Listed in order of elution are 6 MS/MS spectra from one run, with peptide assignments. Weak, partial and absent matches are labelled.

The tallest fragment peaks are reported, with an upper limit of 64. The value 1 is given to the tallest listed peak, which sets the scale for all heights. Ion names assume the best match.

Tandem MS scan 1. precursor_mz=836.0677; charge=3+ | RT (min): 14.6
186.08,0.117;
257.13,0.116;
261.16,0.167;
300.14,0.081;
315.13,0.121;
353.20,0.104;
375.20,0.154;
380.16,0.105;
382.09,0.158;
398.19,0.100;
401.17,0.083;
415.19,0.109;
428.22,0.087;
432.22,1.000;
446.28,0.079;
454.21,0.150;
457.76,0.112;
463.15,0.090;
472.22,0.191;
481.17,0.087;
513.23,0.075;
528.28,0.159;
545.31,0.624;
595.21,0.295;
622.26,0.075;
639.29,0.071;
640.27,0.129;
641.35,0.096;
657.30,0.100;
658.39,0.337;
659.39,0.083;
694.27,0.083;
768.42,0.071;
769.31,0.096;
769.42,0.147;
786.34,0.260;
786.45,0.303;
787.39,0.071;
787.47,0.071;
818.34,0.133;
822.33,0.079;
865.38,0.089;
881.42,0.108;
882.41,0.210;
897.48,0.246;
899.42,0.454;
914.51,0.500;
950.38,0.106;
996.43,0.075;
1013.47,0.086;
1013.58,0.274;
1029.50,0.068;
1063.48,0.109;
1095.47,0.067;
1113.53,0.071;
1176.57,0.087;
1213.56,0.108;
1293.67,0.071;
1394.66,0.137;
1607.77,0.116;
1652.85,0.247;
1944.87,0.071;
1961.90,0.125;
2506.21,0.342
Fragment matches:
261.16 → y2
315.13 → int. GQE
375.20 → y3
382.09 → int. TC[Trioxidation]E
401.17 → b4
415.19 → y4-NH3
432.22 → y4
454.21 → b5-H2O
457.76 → y8++
472.22 → b5
528.28 → y5-NH3
545.31 → y5
639.29 → b7-H2O
640.27 → b7-NH3
657.30 → b7
658.39 → y6
769.31 → b8-NH3
769.42 → y7-NH3
786.34 → b8
786.45 → y7
881.42 → b9-H2O
897.48 → y8-NH3
899.42 → b9
914.51 → y8
996.43 → b10-NH3
1013.47 → b10
1013.58 → y9
1394.66 → y12
1607.77 → y14
1944.87 → b18-NH3
1961.90 → b18
2506.21 → p
Assignment: GQNTAGQEINVTC[Trioxidation]EVQQLLGNNK
ID confidence: 85%
Other possibilities: another sequence or form (prob. 15%)
Mods: trioxidation on C13
Monoisotopic mass: 2505.1765 Da

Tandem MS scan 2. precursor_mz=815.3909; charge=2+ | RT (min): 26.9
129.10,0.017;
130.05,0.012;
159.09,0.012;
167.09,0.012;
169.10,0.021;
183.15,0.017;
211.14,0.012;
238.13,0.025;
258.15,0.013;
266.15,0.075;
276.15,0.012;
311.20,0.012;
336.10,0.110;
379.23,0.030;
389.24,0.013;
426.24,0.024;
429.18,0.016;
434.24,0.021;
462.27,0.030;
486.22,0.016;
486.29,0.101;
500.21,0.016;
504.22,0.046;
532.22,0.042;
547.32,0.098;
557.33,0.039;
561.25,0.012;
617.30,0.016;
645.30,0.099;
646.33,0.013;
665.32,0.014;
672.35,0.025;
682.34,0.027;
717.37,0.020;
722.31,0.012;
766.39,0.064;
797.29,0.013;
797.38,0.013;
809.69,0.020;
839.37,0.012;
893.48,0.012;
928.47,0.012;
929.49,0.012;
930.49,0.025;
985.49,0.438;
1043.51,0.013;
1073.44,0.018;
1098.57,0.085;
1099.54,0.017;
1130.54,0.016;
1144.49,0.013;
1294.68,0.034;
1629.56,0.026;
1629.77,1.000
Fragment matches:
129.10 → y1-H2O
169.10 → b2
258.15 → y2-H2O
276.15 → y2
336.10 → b3
389.24 → y3
434.24 → b5-H3PO4
486.29 → y4
504.22 → a5
532.22 → b5
547.32 → b6-H3PO4
557.33 → y5
617.30 → a6
645.30 → b6
672.35 → y6
766.39 → p-H3PO4++
985.49 → y9
1073.44 → b10
1098.57 → y10
1144.49 → b11
1294.68 → y12
1629.77 → p
Assignment: PAS[Phospho]PVIPTDDAPLEK
ID confidence: 99%
Mods: phosphorylation on S3
Monoisotopic mass: 1628.7699 Da

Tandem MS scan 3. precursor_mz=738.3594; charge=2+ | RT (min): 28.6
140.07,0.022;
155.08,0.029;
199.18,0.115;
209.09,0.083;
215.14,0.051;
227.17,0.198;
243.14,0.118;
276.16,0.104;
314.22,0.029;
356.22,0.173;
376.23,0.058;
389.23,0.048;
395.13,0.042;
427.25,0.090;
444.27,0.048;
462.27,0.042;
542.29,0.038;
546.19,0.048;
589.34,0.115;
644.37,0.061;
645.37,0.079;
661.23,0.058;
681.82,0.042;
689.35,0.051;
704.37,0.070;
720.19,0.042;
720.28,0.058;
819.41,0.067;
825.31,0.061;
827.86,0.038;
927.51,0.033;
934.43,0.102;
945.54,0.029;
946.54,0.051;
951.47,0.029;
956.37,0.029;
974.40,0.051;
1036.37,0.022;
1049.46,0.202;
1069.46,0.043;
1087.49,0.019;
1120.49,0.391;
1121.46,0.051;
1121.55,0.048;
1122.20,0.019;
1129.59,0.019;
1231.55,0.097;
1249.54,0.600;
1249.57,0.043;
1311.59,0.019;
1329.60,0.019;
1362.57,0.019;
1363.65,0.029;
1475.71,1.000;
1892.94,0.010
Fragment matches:
215.14 → int. LE-CO
227.17 → b2
243.14 → int. LE
276.16 → y2
356.22 → b3
389.23 → y3
427.25 → b4
542.29 → b5
589.34 → y5
681.82 → y12++
819.41 → y7
934.43 → y8
956.37 → b9-H2O
974.40 → b9
1049.46 → y9
1069.46 → b10-H2O
1087.49 → b10
1120.49 → y10
1231.55 → y11-H2O
1249.54 → y11
1311.59 → b12-H2O
1329.60 → b12
1475.71 → p
Assignment: LLEADDDDSLLEK
ID confidence: 99%
Mods: none
Monoisotopic mass: 1474.7039 Da
Specificity: one end was not made by the enzyme

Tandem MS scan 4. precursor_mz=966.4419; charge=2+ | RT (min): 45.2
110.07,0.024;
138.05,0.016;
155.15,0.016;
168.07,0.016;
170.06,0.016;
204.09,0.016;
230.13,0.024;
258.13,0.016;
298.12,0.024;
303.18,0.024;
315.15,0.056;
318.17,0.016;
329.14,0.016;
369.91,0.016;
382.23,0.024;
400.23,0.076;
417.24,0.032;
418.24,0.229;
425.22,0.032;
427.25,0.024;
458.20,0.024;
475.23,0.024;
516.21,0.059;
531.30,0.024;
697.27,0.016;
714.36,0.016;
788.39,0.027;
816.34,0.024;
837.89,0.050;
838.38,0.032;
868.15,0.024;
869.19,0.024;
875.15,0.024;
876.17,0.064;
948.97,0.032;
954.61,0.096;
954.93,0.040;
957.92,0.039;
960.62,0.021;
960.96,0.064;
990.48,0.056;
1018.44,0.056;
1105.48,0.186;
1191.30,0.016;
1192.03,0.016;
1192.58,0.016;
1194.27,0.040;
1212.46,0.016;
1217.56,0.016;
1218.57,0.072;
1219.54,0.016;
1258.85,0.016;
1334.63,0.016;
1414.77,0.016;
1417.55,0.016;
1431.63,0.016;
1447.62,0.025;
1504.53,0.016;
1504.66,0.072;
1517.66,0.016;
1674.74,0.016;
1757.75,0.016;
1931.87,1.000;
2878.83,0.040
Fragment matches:
230.13 → a2
303.18 → y2
315.15 → b3
531.30 → y4
788.39 → y6
837.89 → y15++
957.92 → p-NH3++
1018.44 → y8
1105.48 → y9
1218.57 → y10
1447.62 → y12
1504.66 → y13
1674.74 → y15
1757.75 → b16
1931.87 → p
Assignment: WAGLGNDISDDQQ[Deamidated]DIQR
ID confidence: 45%
Other possibilities: WAGLGNDISDDQ[Deamidated]QDIQR (prob. 45%); WAGLGNDISDDQQDIQ[Deamidated]R (prob. 5%)
The site of the modification is ambiguous.

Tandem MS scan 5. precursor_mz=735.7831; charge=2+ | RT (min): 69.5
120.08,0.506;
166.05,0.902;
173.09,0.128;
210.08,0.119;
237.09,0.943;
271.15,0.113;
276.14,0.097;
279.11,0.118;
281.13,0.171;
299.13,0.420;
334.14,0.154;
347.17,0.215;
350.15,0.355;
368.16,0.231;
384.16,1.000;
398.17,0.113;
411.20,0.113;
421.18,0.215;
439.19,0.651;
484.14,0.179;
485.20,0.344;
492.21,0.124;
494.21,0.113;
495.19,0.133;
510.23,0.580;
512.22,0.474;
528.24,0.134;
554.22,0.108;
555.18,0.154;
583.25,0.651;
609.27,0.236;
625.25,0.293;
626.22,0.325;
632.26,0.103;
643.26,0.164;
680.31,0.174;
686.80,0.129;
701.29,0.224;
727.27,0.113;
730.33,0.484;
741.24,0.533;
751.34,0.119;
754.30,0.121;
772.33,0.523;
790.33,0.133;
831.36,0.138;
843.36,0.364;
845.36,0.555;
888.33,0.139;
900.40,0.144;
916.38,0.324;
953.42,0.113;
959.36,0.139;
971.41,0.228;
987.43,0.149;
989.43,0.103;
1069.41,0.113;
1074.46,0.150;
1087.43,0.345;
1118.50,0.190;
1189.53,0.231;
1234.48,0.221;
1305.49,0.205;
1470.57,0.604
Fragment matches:
120.08 → immonium F
166.05 → y1
173.09 → y2-CH4SO
237.09 → y2
299.13 → b4-H3PO4
334.14 → int. ADF
347.17 → int. FAQ
384.16 → y3
484.14 → b5
495.19 → y4-NH3
512.22 → y4
528.24 → b7-H3PO4
555.18 → b6
583.25 → y5
626.22 → b7
643.26 → b8-H3PO4
686.80 → p-H3PO4++
727.27 → p-NH3++
730.33 → y6
741.24 → b8
790.33 → b9-H3PO4
845.36 → y7
888.33 → b9
916.38 → y8
959.36 → b10
987.43 → y9
989.43 → b11-H3PO4
1069.41 → b11-H2O
1074.46 → y10
1087.43 → b11
1234.48 → b12
1470.57 → p
Assignment: ASS[Phospho]ASAADFAQFAM[Oxidation]
ID confidence: 55%
Other possibilities: AS[Phospho]SASAADFAQFAM[Oxidation] (prob. 35%); ASSAS[Phospho]AADFAQFAM[Oxidation] (prob. 5%)
The site of the modification is ambiguous.

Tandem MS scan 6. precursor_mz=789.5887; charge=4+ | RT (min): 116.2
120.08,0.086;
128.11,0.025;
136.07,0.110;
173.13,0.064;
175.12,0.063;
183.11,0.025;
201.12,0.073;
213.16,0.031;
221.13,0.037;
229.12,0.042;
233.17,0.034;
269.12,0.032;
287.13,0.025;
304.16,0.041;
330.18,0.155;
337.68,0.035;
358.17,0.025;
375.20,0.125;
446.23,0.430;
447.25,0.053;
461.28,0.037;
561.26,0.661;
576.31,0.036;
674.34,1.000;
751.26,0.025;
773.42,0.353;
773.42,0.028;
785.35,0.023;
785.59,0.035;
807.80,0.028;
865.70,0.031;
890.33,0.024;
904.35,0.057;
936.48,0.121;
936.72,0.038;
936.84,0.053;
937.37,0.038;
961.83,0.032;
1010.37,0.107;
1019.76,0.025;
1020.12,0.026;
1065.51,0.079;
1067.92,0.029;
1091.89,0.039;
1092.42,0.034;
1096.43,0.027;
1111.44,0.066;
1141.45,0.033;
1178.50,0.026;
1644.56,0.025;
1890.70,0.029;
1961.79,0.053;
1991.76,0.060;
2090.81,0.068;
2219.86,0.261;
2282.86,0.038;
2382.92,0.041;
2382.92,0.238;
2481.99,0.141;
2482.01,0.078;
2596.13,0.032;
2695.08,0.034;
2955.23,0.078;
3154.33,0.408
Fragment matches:
120.08 → immonium F
136.07 → immonium Y
173.13 → a2
175.12 → y1
183.11 → b2-H2O
201.12 → b2
213.16 → int. VL
229.12 → int. LD
287.13 → y2-NH3
304.16 → y2
330.18 → b3-H2O
337.68 → y6++
358.17 → y3-NH3
375.20 → y3
446.23 → y4
461.28 → b4
561.26 → y5
576.31 → b5
674.34 → y6
773.42 → y7
936.48 → y8
1065.51 → y9
1178.50 → y21++
1961.79 → b18
2090.81 → b19
2219.86 → b20
2382.92 → b21
2481.99 → b22
2695.08 → y24
2955.23 → y26
Assignment: VTFLDGETGAENVVEC[Carbamidomethyl]SDEEYVLDAAER with a calcium ion in place of two protons (+37.947 Da) (unlocalised)
ID confidence: 90%

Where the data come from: Phosphopeptide analysis by LC-MS/MS on a TripleTOF 5600; identification with Mascot and label-free quantification with Skyline. Experimental condition: organism: Physcomitrella patens. Peptides were produced with trypsin as the protease. Instrument of acquisition: TripleTOF 5600.